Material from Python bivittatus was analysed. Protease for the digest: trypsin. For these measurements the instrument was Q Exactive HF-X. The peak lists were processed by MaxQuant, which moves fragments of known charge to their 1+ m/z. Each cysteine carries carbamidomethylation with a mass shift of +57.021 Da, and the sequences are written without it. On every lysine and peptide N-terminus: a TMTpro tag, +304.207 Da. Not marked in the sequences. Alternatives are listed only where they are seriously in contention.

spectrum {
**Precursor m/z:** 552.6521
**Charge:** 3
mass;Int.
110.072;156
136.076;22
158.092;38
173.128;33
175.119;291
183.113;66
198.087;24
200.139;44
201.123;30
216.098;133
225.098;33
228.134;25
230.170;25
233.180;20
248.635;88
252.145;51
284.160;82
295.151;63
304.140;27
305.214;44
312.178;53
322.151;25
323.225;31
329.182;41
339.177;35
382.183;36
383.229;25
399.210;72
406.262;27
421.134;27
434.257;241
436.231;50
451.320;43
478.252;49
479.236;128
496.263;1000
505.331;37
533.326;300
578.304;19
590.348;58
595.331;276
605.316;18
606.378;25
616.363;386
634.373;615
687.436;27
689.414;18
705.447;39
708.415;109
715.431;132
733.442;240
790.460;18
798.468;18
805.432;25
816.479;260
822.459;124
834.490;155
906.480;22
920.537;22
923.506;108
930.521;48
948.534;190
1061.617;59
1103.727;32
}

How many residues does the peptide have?
12 residues in total.

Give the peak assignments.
{"y_1 +R": 175.119, "y_2 +H": 312.178, "y_3 +S": 399.210, "y_4 +P": 496.263, "y_4^2+": 248.635, "y_5 +V": 595.331, "y_6 +L": 708.415, "y_7 +N": 822.459, "y_8 +T": 923.506, "b_1 +E": 434.257, "b_2 +V": 533.326, "b_3 +T": 634.373, "b_4 +V": 733.442, "b_5 +T": 834.490, "b_6 +N": 948.534, "b_7 +L": 1061.617, "y_1-NH3": 158.092, "y_2-NH3": 295.151, "y_3-NH3": 382.183, "y_4-H2O": 478.252, "y_4-NH3": 479.236, "y_5-NH3": 578.304, "y_7-NH3": 805.432, "y_8-NH3": 906.480, "b_3-H2O": 616.363, "b_4-H2O": 715.431, "b_5-H2O": 816.479, "b_6-H2O": 930.521, "a_1": 406.262, "a_2": 505.331, "a_3": 606.378, "a_4": 705.447, "a_6": 920.537, "internal-VT-CO": 173.128, "internal-VT-H2O": 183.113, "internal-TN-H2O": 198.087, "internal-NL-CO": 200.139, "internal-VT": 201.123, "internal-TN": 216.098, "internal-SH": 225.098, "internal-NL": 228.134, "internal-VPS": 284.160, "internal-PSH-H2O": 304.140, "internal-PSH": 322.151, "internal-TNL": 329.182, "Imm-H": 110.072, "intact tag": 305.214}

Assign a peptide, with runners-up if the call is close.
EVTVTNLVPSHR
Probability correct: 99%
Alternative assignments: none in contention